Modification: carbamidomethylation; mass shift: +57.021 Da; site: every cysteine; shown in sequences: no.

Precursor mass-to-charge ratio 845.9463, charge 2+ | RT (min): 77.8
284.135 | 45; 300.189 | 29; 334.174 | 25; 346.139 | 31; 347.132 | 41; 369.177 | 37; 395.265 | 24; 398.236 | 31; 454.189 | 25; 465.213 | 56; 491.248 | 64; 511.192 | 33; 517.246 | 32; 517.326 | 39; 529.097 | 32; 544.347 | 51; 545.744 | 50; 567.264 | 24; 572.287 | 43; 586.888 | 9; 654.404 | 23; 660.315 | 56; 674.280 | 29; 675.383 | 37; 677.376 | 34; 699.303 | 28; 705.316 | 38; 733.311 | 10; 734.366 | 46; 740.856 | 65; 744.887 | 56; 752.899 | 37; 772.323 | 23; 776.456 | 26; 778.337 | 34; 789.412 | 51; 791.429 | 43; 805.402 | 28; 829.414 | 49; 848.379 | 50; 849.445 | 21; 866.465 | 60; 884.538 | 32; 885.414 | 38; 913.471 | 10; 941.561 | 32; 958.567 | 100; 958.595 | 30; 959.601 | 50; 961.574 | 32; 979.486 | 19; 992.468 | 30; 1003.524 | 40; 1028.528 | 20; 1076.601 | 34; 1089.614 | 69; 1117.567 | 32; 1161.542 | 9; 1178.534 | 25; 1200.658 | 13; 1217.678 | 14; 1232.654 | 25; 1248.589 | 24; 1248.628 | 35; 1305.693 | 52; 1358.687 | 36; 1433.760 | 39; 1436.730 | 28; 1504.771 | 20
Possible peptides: {"SVAESQMGLIMNGLLK": "strong"}
Modified residues: none | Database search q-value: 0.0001 | Neutral mass: 1689.878 Da
Fragment assignments: b4-H2O = 369.18 | int(NGLL) = 398.24 | y5 = 544.35 | y6 = 675.38 | b7 = 733.31 | y14 2+ = 752.90 | b8-H2O = 772.32 | y8-NH3 = 884.54 | b9-H2O = 885.41 | y9-NH3 = 941.56 | y9 = 958.57 | y10 = 1089.61 | y11-NH3 = 1200.66 | y11 = 1217.68 | y13 = 1433.76 | y14 = 1504.77

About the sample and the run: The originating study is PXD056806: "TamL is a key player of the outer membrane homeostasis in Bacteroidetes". Source organism: Flavobacterium johnsoniae. The sample: medium: CYE medium. Proteolysis: trypsin. Mass spectrometer: timsTOF Pro.